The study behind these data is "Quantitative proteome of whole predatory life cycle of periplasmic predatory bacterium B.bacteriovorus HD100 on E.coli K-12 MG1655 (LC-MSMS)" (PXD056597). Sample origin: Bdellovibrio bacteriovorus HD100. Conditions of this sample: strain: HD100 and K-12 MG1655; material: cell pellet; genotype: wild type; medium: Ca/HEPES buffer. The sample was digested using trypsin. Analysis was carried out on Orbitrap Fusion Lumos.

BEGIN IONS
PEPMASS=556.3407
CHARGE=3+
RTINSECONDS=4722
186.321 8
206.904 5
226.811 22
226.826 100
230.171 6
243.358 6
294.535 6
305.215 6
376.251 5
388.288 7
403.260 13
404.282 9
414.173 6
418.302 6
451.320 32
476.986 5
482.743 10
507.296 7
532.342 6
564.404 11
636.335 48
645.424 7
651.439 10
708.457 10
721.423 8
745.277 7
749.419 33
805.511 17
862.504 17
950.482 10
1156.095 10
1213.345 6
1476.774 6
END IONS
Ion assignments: 451.320 is y1 +K(+304.21) | 564.404 is y2 +L | 651.439 is y3 +S | 708.457 is y4 +G | 805.511 is y5 +P | 403.260 is y5^2 | 376.251 is b1 +(+304.21)-A | 507.296 is b2 +M | 636.335 is b3 +E | 749.419 is b4 +I | 862.504 is b5 +L | 721.423 is a4 | 305.215 is intact tag
Best candidate: (+304.21)-AMEILPGSLK(+304.21) [99%]
Mass error: +1.1 ppm
Bonds covered: 9 of 9
Source protein: Predicted Zn-dependent protease (Bd0699, Q6MPY9)
Residues: 349-358
Precursor neutral mass: 1666.000 Da
Order taken from the database: none